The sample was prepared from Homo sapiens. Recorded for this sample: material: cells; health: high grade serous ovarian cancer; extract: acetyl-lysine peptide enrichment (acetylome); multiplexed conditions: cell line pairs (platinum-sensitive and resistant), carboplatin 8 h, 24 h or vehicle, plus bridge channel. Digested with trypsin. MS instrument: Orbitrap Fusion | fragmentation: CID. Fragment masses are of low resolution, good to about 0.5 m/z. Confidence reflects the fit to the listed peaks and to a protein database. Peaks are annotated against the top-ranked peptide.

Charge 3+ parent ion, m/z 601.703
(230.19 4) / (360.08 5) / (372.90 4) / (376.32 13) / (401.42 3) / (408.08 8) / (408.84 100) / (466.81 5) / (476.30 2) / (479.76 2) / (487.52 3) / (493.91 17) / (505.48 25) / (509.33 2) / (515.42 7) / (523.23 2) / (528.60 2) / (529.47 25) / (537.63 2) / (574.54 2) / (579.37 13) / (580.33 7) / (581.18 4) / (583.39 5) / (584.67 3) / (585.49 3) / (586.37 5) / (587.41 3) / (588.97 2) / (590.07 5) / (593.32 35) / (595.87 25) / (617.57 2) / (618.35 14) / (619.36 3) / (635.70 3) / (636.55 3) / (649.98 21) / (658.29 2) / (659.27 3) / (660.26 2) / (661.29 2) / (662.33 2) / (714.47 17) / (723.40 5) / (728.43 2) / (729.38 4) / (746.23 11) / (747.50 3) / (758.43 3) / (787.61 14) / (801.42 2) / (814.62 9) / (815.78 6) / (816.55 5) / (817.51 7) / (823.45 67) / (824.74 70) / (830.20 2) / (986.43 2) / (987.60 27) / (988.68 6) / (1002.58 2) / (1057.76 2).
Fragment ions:
376.32,y1
408.84,b4++
493.91,b5++
505.48,y2
529.47,b6++
593.32,b7++
595.87,p-H2O+++
618.35,y3
619.36,y3 13C
649.98,b8++
714.47,b9++
728.43,y4-H2O
817.51,y5
987.60,y6
988.68,y6 13C
1057.76,b6
Possible peptides:
1. [TMT6plex]-GK[TMT6plex]GDK[Acetyl]AQIEK[TMT6plex] [0.99]
Chemical formula: C71[13C]12H142N17[15N]3O23 | Bond coverage: 6 of 9 | From protein: 60 kDa heat shock protein, mitochondrial (HSPD1, P10809) | Taxon: Homo sapiens | Precursor neutral mass: 1802.087 Da